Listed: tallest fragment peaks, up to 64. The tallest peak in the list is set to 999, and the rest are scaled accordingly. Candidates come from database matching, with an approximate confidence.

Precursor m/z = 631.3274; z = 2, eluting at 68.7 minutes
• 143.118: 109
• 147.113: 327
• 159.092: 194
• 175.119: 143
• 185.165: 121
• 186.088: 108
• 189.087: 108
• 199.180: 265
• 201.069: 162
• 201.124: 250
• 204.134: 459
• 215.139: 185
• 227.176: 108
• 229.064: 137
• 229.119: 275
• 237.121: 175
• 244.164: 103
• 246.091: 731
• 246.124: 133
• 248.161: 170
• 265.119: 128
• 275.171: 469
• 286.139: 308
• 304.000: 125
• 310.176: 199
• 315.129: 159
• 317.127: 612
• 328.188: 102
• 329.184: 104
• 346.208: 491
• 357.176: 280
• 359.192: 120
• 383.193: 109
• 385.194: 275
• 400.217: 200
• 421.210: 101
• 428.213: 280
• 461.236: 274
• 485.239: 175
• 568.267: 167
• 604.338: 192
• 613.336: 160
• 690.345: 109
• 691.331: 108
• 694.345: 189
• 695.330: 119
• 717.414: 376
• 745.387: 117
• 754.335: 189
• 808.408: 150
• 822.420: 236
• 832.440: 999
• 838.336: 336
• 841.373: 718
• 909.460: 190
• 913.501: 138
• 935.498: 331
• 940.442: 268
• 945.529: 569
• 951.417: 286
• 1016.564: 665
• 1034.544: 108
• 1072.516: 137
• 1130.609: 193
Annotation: 147.113: y1 +K, 248.161: y2 +T, 717.414: y6, 832.440: y7 +D, 945.529: y8 +L, 1016.564: y9 +A, 1130.609: y10 +N, 246.091: b2 +MN, 317.127: b3 +A, 359.192: y3-H2O, 229.064: b2-NH3, 357.176: int(NLE)
Peptide candidates:
1. MNALDLNLETK [99%]
PTMs: none | Elemental formula: C53H92N14O19S | Theoretical neutral mass: 1260.6384 Da | Precursor mass error: +1.5 ppm | Matched intensity: 33% | Bond coverage: 7 of 10 | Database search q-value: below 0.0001 | Source protein: heme oxygenase (biliverdin-producing) (HMOX2, F1MTY9) | Neutral mass: 1260.640 Da | Order taken from the database: L6-E9
Further peaks fit a co-eluting peptide: GHDLNEDGLVSWEEYK [z=3] - 310.176: y2, 838.336: b8, 841.373: y6, 940.442: y7, 951.417: b9

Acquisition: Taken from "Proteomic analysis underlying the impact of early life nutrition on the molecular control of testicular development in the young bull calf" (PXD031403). Taxon: Bos taurus. Sample details: material: testes parenchyma. Proteins were cut into peptides with trypsin. The measurements used Q Exactive as the mass spectrometer and HCD for fragmentation.